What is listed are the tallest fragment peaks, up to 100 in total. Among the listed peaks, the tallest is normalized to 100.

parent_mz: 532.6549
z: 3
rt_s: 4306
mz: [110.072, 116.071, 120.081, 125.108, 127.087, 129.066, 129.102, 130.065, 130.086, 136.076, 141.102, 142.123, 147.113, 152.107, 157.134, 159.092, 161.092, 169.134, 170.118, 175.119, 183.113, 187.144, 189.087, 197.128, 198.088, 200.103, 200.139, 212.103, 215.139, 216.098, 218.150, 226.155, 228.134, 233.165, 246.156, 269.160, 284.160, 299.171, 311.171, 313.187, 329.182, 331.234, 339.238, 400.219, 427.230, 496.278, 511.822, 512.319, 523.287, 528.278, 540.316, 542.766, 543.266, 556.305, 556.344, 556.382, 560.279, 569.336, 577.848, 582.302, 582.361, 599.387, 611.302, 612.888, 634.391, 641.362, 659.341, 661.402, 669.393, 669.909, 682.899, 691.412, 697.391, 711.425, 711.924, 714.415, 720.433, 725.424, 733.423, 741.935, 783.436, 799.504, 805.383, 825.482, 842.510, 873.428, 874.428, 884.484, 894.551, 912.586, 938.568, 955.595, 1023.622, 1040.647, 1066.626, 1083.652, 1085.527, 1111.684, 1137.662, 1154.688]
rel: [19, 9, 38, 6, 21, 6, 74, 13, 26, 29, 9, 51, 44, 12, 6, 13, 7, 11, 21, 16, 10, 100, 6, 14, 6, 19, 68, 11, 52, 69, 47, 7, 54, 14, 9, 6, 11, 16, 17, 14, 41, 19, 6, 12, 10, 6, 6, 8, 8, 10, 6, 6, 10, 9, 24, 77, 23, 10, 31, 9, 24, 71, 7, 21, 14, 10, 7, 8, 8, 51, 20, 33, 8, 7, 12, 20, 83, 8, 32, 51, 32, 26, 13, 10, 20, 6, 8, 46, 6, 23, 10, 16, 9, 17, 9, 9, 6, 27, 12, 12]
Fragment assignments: y1 (147.113) | y2 (218.150) | y3 (331.234) | y5 (599.387) | y6 (714.415) | y7 (842.510) | y8 (955.595) | y9 (1083.652) | y10 (1154.688) | y10++ (577.848) | y11++ (634.391) | y12++ (691.412) | y13++ (741.935) | b2 (215.139) | b3 (329.182) | b6 (641.362) | b13++ (725.424) | y1-H2O (129.102) | y1-NH3 (130.086) | y2-H2O (200.139) | y5-NH3 (582.361) | y6-NH3 (697.391) | y7-NH3 (825.482) | y8-NH3 (938.568) | y9-NH3 (1066.626) | y10-NH3 (1137.662) | y10-NH3++ (569.336) | y12-NH3++ (682.899) | y13-NH3++ (733.423) | b2-H2O (197.128) | b3-H2O (311.171) | b5-NH3 (496.278) | a2 (187.144) | NLA internal (299.171) | LAQ internal (313.187) | TNLA internal (400.219) | NLAQ internal (427.230)
Assignment: ITNLAQLKDPK[Carbamyl]IAK
Estimated probability: 85%
Mods: carbamylation on K11; Chemical formula: C71H126N20O21; Mass error: +1.4 ppm; Explained intensity: 47%; Cleavages seen: 12 of 13; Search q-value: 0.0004; Measured neutral mass: 1594.943 Da; Residues whose order the peaks leave open: P10-K11

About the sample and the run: Protease used: trypsin. Instrument: Q Exactive HF (fragmentation by HCD).